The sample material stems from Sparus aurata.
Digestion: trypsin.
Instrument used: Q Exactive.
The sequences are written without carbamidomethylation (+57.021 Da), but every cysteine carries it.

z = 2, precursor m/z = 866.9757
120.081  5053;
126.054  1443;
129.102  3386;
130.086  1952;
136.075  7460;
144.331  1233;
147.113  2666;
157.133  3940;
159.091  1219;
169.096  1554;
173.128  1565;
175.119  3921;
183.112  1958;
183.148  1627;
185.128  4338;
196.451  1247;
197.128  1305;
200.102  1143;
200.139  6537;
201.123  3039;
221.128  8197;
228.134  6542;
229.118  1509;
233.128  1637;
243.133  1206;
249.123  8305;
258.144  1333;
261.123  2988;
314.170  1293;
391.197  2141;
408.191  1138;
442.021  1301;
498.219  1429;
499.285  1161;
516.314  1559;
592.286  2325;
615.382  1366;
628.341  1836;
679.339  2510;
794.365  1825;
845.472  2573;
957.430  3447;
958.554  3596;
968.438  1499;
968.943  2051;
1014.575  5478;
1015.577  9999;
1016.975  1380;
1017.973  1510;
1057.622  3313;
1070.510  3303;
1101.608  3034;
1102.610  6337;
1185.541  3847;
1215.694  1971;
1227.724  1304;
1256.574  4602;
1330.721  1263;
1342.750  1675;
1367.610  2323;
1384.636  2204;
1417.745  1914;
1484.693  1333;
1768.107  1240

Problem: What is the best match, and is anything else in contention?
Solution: NLYDGLVLTEVQIQK - 99%

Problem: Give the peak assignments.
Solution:
147.113  y1
516.314  y4
615.382  y5
845.472  y7
958.554  y8
1057.622  y9
1227.724  y11
1342.750  y12
228.134  b2
391.197  b3
129.102  y1-H2O
130.086  y1-NH3
258.144  y2-NH3
499.285  y4-NH3
200.139  a2
136.075  Y immonium
Probably mixed in: ALESDLSPVLIMATNR, 2+, precursor 865.46. Ions: y1 175.119, b2 185.128, b3 314.170, y5 592.286, y9 1014.575, y10 1101.608